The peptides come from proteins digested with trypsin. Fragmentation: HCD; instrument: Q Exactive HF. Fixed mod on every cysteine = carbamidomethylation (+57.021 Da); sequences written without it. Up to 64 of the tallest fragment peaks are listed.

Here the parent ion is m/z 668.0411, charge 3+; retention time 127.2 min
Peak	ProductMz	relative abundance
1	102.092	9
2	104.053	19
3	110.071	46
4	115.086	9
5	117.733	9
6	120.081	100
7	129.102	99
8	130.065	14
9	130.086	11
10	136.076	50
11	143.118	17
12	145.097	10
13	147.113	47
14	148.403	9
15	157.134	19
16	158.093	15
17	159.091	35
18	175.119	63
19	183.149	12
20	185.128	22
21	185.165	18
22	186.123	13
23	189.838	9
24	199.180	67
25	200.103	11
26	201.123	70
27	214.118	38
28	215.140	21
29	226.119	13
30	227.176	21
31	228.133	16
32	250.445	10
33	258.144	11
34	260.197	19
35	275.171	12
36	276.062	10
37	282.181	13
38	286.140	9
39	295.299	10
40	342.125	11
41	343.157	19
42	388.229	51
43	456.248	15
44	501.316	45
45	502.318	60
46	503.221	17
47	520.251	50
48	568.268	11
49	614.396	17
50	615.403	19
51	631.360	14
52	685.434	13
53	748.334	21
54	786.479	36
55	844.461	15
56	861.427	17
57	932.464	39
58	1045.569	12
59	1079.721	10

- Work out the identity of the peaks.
  104.053 is imm. M, 129.102 is y(1)-H2O, 130.086 is y(1)-NH3, 136.076 is imm. Y, 147.113 is y(1), 260.197 is y(2), 456.248 is int. LNVE, 502.318 is y(4), 503.221 is b(4)-NH3, 520.251 is b(4), 631.360 is y(5), 748.334 is b(6), 844.461 is y(7), 861.427 is b(7), 932.464 is b(8), 1045.569 is b(9)

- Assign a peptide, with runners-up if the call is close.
  KYNNPMIALLNVELELK
Est. probability: 99%
Likely co-fragmented peptide: KVSLLGWSDGGITALIAAAR (3+, m/z 667.05): 175.119 is y(1), 388.229 is y(4), 501.316 is y(5), 614.396 is y(6), 685.434 is y(7), 786.479 is y(8)